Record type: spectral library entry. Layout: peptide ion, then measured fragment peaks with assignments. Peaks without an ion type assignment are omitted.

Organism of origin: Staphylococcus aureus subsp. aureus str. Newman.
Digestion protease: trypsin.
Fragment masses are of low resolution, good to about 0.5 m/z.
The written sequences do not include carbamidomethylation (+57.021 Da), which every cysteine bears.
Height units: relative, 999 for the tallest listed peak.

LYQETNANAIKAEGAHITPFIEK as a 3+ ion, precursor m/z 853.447
556.89 120 y10^2
633.47 152 y5
734.56 148 y6
761.53 419 y21^3
813.29 244 y15^2
816.13 424 y22^3
870.40 140 y16^2
905.71 282 y17^2
962.79 450 y18^2
984.80 112 y8
1013.40 999 y19^2
1068.80 282 y20-18^2
1077.84 825 y20^2
1141.97 581 y21^2
1206.96 118 b22^2
Match confidence: 0.99

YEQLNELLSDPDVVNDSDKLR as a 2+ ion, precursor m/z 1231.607
416.39 68 y3
618.41 123 y5
777.43 37 b6
847.51 59 y7
890.32 49 b7
946.54 93 y8
986.45 84 b8-17
1003.45 131 b8
1004.48 41 b8+i
1021.69 47 y18^2
1045.61 222 y9
1046.68 65 y9+i
1085.68 43 y19^2
1090.58 47 b9
1187.64 58 b10-18
1205.52 205 b10
1206.54 82 b10+i
1239.73 40 y11-18
1257.68 999 y11
1258.68 526 y11+i
1354.68 40 y12-18
1372.69 119 y12
1373.74 62 y12+i
1459.77 240 y13
1460.75 124 y13+i
1572.79 126 y14
1573.86 108 y14+i
1685.91 58 y15
Match confidence: 0.99